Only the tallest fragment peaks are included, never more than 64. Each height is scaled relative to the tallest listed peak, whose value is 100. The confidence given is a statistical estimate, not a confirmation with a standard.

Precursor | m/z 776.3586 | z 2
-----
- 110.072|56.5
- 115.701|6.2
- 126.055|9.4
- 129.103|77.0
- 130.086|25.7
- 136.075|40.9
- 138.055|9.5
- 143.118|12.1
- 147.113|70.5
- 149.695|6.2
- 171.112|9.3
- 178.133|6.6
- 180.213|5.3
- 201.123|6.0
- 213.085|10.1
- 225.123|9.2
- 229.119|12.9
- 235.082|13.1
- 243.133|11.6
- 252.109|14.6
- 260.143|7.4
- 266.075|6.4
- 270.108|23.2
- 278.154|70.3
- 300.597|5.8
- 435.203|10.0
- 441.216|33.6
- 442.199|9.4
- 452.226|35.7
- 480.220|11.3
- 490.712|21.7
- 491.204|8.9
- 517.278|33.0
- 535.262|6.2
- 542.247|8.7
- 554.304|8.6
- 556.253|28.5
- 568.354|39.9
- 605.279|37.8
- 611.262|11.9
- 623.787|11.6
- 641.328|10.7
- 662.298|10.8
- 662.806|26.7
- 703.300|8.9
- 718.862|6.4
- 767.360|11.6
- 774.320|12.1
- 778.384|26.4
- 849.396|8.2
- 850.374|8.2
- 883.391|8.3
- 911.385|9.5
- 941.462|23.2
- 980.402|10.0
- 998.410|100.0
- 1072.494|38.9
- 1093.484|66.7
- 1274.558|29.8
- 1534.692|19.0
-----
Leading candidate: IDNHMYHSLYMK - 99%
Modified residues: none
Molecular formula: C69H102N18O19S2
Calculated monoisotopic mass: 1550.7010 Da
Explained intensity: 74%
Cleavages seen: 10 of 11
Source protein: Ribosomal protein L19 (NEMVEDRAFT_v1g248539, A7T1P0)
Protein positions: 115-126
Species: Nematostella vectensis
Precursor neutral mass: 1550.703 Da
Peak labels:
-----
- 110.072|56.5 H immonium
- 115.701|6.2 unassigned
- 126.055|9.4 unassigned
- 129.103|77.0 y1-H2O
- 130.086|25.7 y1-NH3
- 136.075|40.9 Y immonium
- 138.055|9.5 unassigned
- 143.118|12.1 unassigned
- 147.113|70.5 y1
- 149.695|6.2 unassigned
- 171.112|9.3 unassigned
- 178.133|6.6 unassigned
- 180.213|5.3 unassigned
- 201.123|6.0 a2
- 213.085|10.1 unassigned
- 225.123|9.2 unassigned
- 229.119|12.9 b2
- 235.082|13.1 unassigned
- 243.133|11.6 unassigned
- 252.109|14.6 NH internal
- 260.143|7.4 y2-H2O
- 266.075|6.4 unassigned
- 270.108|23.2 unassigned
- 278.154|70.3 y2
- 300.597|5.8 unassigned
- 435.203|10.0 unassigned
- 441.216|33.6 y3
- 442.199|9.4 unassigned
- 452.226|35.7 a4
- 480.220|11.3 b4
- 490.712|21.7 b8-H2O(2+)
- 491.204|8.9 b8-NH3(2+)
- 517.278|33.0 unassigned
- 535.262|6.2 unassigned
- 542.247|8.7 unassigned
- 554.304|8.6 y4
- 556.253|28.5 b9(2+)
- 568.354|39.9 unassigned
- 605.279|37.8 y9(2+)
- 611.262|11.9 b5
- 623.787|11.6 unassigned
- 641.328|10.7 y5
- 662.298|10.8 y10(2+)
- 662.806|26.7 unassigned
- 703.300|8.9 b11(2+)
- 718.862|6.4 unassigned
- 767.360|11.6 precursor-H2O(2+)
- 774.320|12.1 b6
- 778.384|26.4 y6
- 849.396|8.2 unassigned
- 850.374|8.2 unassigned
- 883.391|8.3 a7
- 911.385|9.5 b7
- 941.462|23.2 y7
- 980.402|10.0 b8-H2O
- 998.410|100.0 b8
- 1072.494|38.9 y8
- 1093.484|66.7 b9-H2O
- 1274.558|29.8 b10
- 1534.692|19.0 unassigned
-----

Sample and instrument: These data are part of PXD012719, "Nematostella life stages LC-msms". Species: Nematostella vectensis. Digestion: trypsin. The instrument used was Q Exactive. Fragment peaks have been charge-reduced to 1+ wherever their charge could be determined.